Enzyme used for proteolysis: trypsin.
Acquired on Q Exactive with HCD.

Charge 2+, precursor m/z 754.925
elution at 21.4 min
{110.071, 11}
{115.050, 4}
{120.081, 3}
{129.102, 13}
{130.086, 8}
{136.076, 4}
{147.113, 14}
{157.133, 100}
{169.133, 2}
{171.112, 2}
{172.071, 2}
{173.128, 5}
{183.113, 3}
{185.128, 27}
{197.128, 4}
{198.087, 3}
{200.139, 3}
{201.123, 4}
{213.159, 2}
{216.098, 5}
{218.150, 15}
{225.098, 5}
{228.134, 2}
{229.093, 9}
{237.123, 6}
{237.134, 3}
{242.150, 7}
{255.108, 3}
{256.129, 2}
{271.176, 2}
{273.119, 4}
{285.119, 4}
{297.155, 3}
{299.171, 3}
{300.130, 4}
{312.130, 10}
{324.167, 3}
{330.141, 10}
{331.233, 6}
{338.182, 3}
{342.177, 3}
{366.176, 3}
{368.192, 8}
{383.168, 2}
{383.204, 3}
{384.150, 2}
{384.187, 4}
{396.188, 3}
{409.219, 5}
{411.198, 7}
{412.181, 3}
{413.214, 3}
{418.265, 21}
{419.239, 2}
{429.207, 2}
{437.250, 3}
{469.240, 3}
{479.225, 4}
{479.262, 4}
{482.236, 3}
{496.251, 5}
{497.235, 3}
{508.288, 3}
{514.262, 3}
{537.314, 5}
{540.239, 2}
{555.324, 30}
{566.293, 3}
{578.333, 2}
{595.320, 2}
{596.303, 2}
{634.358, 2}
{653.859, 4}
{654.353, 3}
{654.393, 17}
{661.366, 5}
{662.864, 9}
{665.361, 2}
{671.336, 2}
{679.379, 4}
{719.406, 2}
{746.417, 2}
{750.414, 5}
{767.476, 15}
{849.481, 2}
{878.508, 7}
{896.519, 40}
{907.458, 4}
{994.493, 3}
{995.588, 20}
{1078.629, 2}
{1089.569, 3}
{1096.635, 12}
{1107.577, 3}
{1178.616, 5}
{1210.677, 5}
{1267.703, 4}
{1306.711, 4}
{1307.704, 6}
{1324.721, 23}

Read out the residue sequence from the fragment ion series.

The precursor is at m/z 754.925, its charge is 2+, and its neutral mass is 1507.835 Da.

y ladder (C-terminus first), start = water + proton (19.018):
y1 147.113: +128.095 = K
y2 218.150: +71.037 = A
y3 331.233: +113.083 = L/I
y4 418.265: +87.032 = S
y5 555.324: +137.059 = H
y6 654.393: +99.069 = V
y7 767.476: +113.083 = L/I
y8 896.519: +129.043 = E
y9 995.588: +99.069 = V
y10 1096.635: +101.047 = T
y11 1210.677: +114.042 = N
y12 1267.703: +57.026 = G
y13 1324.721: +57.018 = G
Interval from the last y ion to the full peptide (MH+): 184.12 = tentatively A + L/I, order unknown

b series, reading in from the N-terminus, initial value a proton (1.007):
b2 185.128: +184.121 = tentatively A + L/I, order unknown
b3 242.150: +57.022 = G
b4 299.171: +57.021 = G
b5 413.214: +114.043 = N
b6 514.262: +101.048 = T
b 1178.616: +664.354 = an unresolved gap
Gap between the last b ion and the whole peptide (MH+, less water): 312.22 = perhaps R + R

Combined: [gap 184.121]GGNTVELVHSLAK. These steps give only the mass of each gap. Read L as L or I.

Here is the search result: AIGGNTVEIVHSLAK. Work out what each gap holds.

The gap of 184.121 is AI, calculated 184.121.
The peptide's calculated mass is 1507.836 Da.

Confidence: 99%
Peak annotations:
110.071: immonium H
115.050: internal-GG
129.102: y1-H2O
130.086: y1-NH3
147.113: y1
157.133: a2
171.112: internal-IG
172.071: internal-GN
185.128: b2
198.087: internal-NT-H2O
200.139: y2-H2O
201.123: y2-NH3
213.159: internal-IV
216.098: internal-NT
218.150: y2
225.098: internal-HS
228.134: internal-IGG
229.093: internal-GGN
237.134: internal-VH
242.150: b3
255.108: internal-GNT-H2O
271.176: a4
273.119: internal-GNT
299.171: b4
324.167: internal-VHS
330.141: internal-GGNT
331.233: y3
338.182: internal-HSL
342.177: internal-IGGN
396.188: b5-NH3
409.219: internal-HSLA
413.214: b5
418.265: y4
437.250: internal-IVHS
479.262: internal-EIVH
496.251: b6-H2O
497.235: b6-NH3
514.262: b6
537.314: y5-H2O
555.324: y5
595.320: b7-H2O
596.303: b7-NH3
634.358: y12²⁺
653.859: y13-H2O²⁺
654.353: y13-NH3²⁺
654.393: y6
662.864: y13²⁺
719.406: y14²⁺
746.417: parent-NH3²⁺
767.476: y7
878.508: y8-H2O
896.519: y8
995.588: y9
1078.629: y10-H2O
1096.635: y10
1178.616: b12
1210.677: y11
1267.703: y12
1306.711: y13-H2O
1307.704: y13-NH3
1324.721: y13